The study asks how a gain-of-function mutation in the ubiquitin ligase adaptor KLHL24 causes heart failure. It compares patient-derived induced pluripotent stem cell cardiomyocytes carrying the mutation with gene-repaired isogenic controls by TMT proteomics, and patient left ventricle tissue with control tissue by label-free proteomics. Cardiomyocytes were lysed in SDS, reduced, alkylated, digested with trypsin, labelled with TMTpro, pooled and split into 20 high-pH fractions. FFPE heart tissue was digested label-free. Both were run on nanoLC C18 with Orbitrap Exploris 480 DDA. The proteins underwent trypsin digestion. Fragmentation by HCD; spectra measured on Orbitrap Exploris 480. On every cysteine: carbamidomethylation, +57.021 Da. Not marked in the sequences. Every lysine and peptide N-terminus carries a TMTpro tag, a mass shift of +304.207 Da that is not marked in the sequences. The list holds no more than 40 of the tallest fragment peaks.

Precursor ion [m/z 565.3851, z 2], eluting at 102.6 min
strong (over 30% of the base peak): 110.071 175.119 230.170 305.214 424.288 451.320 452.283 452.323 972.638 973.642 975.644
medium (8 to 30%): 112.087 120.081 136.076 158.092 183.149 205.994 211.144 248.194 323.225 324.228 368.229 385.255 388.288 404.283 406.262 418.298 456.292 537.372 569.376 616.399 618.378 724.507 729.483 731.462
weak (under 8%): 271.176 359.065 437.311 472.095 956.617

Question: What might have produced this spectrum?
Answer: TPILLIR 90%

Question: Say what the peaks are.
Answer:
immonium R-NH3 112.087
y1-NH3 158.092
y1 175.119
y2-NH3 271.176
whole tag 305.214
b1 406.262
b3 616.399
y6 724.507
b4 729.483

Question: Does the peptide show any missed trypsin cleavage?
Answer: None were missed.